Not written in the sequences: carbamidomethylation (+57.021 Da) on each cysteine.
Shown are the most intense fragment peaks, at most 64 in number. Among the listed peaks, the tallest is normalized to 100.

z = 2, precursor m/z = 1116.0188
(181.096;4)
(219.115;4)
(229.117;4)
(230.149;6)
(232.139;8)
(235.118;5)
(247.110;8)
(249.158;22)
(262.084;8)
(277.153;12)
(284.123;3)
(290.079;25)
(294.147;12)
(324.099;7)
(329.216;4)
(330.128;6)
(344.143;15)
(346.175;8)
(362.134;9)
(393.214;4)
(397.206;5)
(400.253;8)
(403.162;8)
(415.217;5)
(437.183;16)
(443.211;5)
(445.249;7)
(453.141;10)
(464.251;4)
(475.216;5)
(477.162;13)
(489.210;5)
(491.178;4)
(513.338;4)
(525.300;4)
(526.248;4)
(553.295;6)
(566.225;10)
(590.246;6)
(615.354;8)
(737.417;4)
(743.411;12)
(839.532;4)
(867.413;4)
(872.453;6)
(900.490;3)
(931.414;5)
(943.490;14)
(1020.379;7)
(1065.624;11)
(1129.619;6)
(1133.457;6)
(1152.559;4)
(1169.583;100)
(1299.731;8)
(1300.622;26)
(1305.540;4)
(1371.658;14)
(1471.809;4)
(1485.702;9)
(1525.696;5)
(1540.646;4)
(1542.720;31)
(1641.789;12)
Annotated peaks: {"232.139": "y2 +GR", "445.249": "y4 +NV", "615.354": "y6 +GL", "743.411": "y7 +Q", "872.453": "y8 +E", "943.490": "y9 +A", "1169.583": "y11 +PE", "1300.622": "y12 +M", "1371.658": "y13 +A", "1485.702": "y14 +N", "1542.720": "y15 +G", "1641.789": "y16 +V", "229.117": "b2 +ID", "344.143": "b3 +D", "443.211": "b4 +V", "590.246": "b5 +M[Oxidation]", "931.414": "b9", "1152.559": "y11-NH3", "1525.696": "y15-NH3", "526.248": "b5-CH4SO", "867.413": "b9-CH4SO", "415.217": "a4", "219.115": "int. VM[Oxidation]-CO", "247.110": "int. VM[Oxidation]", "330.128": "int. DDV", "346.175": "int. VM[Oxidation]V", "362.134": "int. DVM[Oxidation]", "477.162": "int. DDVM[Oxidation]"}
Leading candidate: IDDVM[Oxidation]VGNAMPEAEQGLNVGR
Est. probability: 0.99
Mods: oxidation on M5
Elemental formula: C91H151N27O34S2
Precursor mass error: -5.7 ppm
Backbone bonds with an ion: 15 of 20
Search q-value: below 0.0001
Protein match: acetyl-CoA C-acyltransferase (Fjoh_4755, A5FAL9)
Measured neutral mass: 2230.023 Da
Order not fixed by the main ion series: I1-D2, P11-E12, G16-L17, N18-V19, G20-R21

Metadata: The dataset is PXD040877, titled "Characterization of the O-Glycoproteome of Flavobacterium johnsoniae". Sample from Flavobacterium johnsoniae UW101. The sample: strain: UW101; material: soluble fraction; extract: SDS-PAGE gel bands, trypsin digest. Proteolysis was carried out with trypsin. The instrument in this experiment was Orbitrap Fusion Lumos.